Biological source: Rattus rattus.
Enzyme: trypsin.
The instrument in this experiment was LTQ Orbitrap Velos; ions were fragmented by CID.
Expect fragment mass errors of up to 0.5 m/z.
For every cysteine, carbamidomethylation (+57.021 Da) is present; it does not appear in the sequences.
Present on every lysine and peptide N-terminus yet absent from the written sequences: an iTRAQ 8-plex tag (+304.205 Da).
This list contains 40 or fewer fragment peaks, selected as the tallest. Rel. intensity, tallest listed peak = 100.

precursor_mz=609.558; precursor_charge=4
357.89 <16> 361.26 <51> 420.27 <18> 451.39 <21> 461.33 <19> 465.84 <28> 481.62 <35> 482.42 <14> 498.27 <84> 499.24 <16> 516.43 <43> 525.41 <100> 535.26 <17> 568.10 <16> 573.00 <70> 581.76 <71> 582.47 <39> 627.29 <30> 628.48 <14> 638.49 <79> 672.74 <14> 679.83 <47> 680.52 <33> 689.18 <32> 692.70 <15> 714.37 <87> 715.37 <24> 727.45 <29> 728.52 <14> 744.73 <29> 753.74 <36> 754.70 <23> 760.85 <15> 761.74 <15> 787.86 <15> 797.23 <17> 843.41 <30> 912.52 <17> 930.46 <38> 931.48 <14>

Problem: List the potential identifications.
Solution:
* RPEFQSLLTESESEHGER (99%)

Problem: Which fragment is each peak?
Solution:
525.41	b6^2
714.37	y6
498.27	y4
638.49	b8^2
361.26	y3
930.46	y8
753.74	b10^2
689.18	b9^2
843.41	y7
627.29	y5
465.84	y8^2
715.37	y6 isotope
461.33	b1
912.52	y8-H2O
797.23	b11^2
499.24	y4 isotope
357.89	y6^2
692.70	b15^3
931.48	y8 isotope
628.48	y5 isotope